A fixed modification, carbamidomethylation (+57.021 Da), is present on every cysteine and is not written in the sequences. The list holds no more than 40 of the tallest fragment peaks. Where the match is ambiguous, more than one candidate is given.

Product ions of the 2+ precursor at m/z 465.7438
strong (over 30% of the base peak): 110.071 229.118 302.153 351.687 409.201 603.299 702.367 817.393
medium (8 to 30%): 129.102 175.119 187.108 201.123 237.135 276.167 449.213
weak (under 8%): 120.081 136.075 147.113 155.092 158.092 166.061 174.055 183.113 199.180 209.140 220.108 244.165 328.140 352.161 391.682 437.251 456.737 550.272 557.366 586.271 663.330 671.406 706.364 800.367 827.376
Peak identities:
* 175.119 = y1+ +R
* 276.167 = y2+ +T
* 603.299 = y4+ +HW[Trp->Kynurenin]
* 302.153 = y4++
* 702.367 = y5+ +V
* 351.687 = y5++
* 817.393 = y6+ +D
* 409.201 = y6++
* 229.118 = b2+ +ID
* 158.092 = y1-NH3+
* 449.213 = y3-NH3+
* 586.271 = y4-NH3+
* 800.367 = y6-NH3+
* 201.123 = a2+
* 456.737 = p-H2O++
* 209.140 = internal VH-CO
* 237.135 = internal VH
* 328.140 = internal HW[Trp->Kynurenin]
* 352.161 = internal DVH
* 110.071 = immonium H
Possible peptides: {"IDVHW[Trp->Kynurenin]TR": "90%"}
PTMs: oxidation to kynurenine on W5
Molecular formula: C41H63N13O12
Calculated monoisotopic mass: 929.4719 Da
Error: +1.2 ppm
Cleavages seen: 5 of 6
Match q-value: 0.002
Source protein: Zinc-alpha-2-glycoprotein (AZGP1, P25311)
Protein's organism: Homo sapiens

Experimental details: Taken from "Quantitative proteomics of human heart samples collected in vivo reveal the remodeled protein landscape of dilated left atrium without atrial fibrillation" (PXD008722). Sample from Homo sapiens. Recorded for this sample: material: right atrium biopsy; clinical group: mitral valve regurgitation; fraction: 1. The protease used was trypsin. Instrument used: Q Exactive. Fragmentation used: HCD.